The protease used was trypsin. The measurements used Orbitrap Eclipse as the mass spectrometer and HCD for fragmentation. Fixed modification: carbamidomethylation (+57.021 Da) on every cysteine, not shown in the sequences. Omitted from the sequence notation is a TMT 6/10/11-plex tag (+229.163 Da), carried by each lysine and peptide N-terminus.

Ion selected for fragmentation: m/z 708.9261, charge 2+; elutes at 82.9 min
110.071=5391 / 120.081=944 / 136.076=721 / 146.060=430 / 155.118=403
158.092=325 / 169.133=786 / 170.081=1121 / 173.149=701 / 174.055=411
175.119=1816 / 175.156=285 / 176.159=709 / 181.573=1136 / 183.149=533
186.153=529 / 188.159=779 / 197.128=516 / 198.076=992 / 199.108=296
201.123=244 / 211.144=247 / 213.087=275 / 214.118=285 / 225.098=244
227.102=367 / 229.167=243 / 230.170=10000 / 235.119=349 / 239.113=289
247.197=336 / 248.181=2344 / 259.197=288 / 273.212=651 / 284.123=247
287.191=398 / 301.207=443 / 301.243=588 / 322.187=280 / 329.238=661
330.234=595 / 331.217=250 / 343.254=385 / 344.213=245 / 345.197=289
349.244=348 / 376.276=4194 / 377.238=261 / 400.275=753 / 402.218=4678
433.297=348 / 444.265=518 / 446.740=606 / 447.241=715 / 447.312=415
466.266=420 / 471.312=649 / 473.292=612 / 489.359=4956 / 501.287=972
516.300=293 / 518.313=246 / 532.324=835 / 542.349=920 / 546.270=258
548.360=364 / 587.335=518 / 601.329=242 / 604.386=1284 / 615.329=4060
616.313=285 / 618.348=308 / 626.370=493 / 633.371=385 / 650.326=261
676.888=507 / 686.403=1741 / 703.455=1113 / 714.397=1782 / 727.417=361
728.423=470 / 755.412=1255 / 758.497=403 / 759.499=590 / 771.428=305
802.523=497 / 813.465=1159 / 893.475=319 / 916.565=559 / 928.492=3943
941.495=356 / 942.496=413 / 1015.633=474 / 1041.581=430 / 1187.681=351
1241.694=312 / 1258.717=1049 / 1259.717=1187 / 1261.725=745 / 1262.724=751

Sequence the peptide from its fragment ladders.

The precursor sits at m/z 708.9261 with charge 2+, so the neutral mass is 1415.838 Da.

Stepping through the y ions from the C-terminus, beginning from water plus a proton (19.018):
y1 376.276: +357.258 = K(+229.16)
y2 489.359: +113.083 = L/I
y3 604.386: +115.027 = D
y4 703.455: +99.069 = V
y5 802.523: +99.068 = V
y6 916.565: +114.042 = N
y7 1015.633: +99.068 = V
What is left from the last y ion to MH+: 401.21 = a gap that could be D + G, after taking off the terminal +229.16

The b ladder begins at 1.007 (a proton) and is read from the N-terminus:
b1 287.191: +286.184 = G with the terminal +229.16
b2 402.218: +115.027 = D
b3 501.287: +99.069 = V
b4 615.329: +114.042 = N
b5 714.397: +99.068 = V
b6 813.465: +99.068 = V
b7 928.492: +115.027 = D
b8 1041.581: +113.089 = L/I
From the last b ion to the whole peptide (MH+, less water): 357.25 = K(+229.16)

Spectrum assigned to GDVNVVDLK (calc. 1415.839 Da). The mass differences alone cannot distinguish L from I.

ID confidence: 0.99
Assigned peaks: 230.170: cleaved tag | 259.197: a1 | 287.191: b1 | 376.276: y1 | 402.218: b2 | 473.292: a3 | 489.359: y2 | 501.287: b3 | 587.335: a4 | 604.386: y3 | 615.329: b4 | 686.403: a5 | 703.455: y4 | 714.397: b5 | 802.523: y5 | 813.465: b6 | 916.565: y6 | 928.492: b7 | 1015.633: y7 | 1041.581: b8